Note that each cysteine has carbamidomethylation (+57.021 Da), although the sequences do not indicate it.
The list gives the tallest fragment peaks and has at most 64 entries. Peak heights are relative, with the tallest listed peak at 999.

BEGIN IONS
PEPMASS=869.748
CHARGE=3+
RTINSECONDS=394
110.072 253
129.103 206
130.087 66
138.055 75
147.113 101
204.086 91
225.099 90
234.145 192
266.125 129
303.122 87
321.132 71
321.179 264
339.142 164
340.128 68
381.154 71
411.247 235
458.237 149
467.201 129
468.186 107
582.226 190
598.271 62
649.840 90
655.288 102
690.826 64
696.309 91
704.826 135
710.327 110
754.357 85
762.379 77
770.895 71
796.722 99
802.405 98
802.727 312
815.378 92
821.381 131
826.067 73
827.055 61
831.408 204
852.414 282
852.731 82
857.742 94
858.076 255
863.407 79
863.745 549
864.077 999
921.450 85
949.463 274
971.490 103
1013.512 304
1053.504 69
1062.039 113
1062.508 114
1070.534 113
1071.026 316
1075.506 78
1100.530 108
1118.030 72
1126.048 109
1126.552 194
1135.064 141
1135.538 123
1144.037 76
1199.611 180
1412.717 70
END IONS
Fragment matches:
147.113	y1
234.145	y2
321.179	y3
458.237	y4
971.490	y8
1100.530	y9
1199.611	y10
649.840	y11^2+
1412.717	y12
770.895	y13^2+
949.463	y16^2+
1013.512	y17^2+
1071.026	y18^2+
1135.064	y19^2+
802.727	y20^3+
339.142	b3
467.201	b4
582.226	b5
710.327	b6
598.271	b10^2+
655.288	b11^2+
704.826	b12^2+
754.357	b13^2+
1075.506	b18^2+
1144.037	b19^2+
129.103	y1-H2O
130.087	y1-NH3
762.379	y13-NH3^2+
1062.508	y18-NH3^2+
1126.048	y19-H2O^2+
321.132	b3-H2O
225.099	b4-H2O^2+
696.309	b12-NH3^2+
863.745	p-H2O^3+
864.077	p-NH3^3+
266.125	int. HQ
381.154	int. HQN[Deamidated]
468.186	int. SHQN[Deamidated]
110.072	imm H
1126.552	y19-H2O^2+ isotope
Rank 1: NSHQN[Deamidated]KGHYQNVVEVREEHSSK
Match probability: 0.75
Close rivals: NSHQ[Deamidated]NKGHYQNVVEVREEHSSK (confidence 0.25)
The site of the modification is ambiguous.
Protein match: Semenogelin-1 (SEMG1, P04279)
Position in protein: 212-233
Species: Homo sapiens
Measured neutral mass: 2606.222 Da

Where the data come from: Organism of origin: Homo sapiens. Peptides were produced with trypsin as the protease. Fragmentation was carried out by HCD.